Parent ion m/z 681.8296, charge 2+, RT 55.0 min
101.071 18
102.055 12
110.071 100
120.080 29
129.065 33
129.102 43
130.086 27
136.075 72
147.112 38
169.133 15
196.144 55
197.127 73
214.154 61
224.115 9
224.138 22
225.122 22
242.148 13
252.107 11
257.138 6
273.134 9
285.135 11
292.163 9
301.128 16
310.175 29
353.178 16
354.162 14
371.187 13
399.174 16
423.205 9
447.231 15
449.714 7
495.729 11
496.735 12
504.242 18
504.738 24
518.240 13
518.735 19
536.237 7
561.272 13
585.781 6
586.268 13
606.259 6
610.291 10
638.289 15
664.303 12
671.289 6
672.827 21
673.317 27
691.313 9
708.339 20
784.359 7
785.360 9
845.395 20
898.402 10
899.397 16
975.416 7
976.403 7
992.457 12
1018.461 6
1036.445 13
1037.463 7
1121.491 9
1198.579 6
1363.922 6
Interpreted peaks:
* 101.071 = a1
* 102.055 = immonium E
* 110.071 = immonium H
* 120.080 = immonium F
* 129.102 = y1-H2O
* 130.086 = y1-NH3
* 136.075 = immonium Y
* 147.112 = y1
* 214.154 = a2
* 224.138 = b2-H2O
* 225.122 = b2-NH3
* 242.148 = b2
* 252.107 = NH internal
* 273.134 = HY-CO internal
* 292.163 = y2-H2O
* 301.128 = HY internal
* 310.175 = y2
* 353.178 = b3-H2O
* 354.162 = b3-NH3
* 371.187 = b3
* 399.174 = HFN internal
* 423.205 = y6^2+
* 447.231 = y3
* 449.714 = b7-H2O^2+
* 496.735 = y7^2+
* 518.240 = b8-H2O^2+
* 518.735 = b8-NH3^2+
* 561.272 = y4
* 638.289 = b5-NH3
* 672.827 = parent-H2O^2+
* 673.317 = parent-NH3^2+
* 691.313 = y5-NH3
* 708.339 = y5
* 784.359 = b6-H2O
* 785.360 = b6-NH3
* 845.395 = y6
* 898.402 = b7-H2O
* 899.397 = b7-NH3
* 992.457 = y7
* 1036.445 = b8-NH3
* 1121.491 = y8
Likeliest peptide: QIEFHFNHYK
Assignment confidence: very strong
Modified residues: none | Molecular formula: C65H87N17O16

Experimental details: Peptides were generated by digestion with trypsin. Fragmentation by HCD; spectra measured on Q Exactive.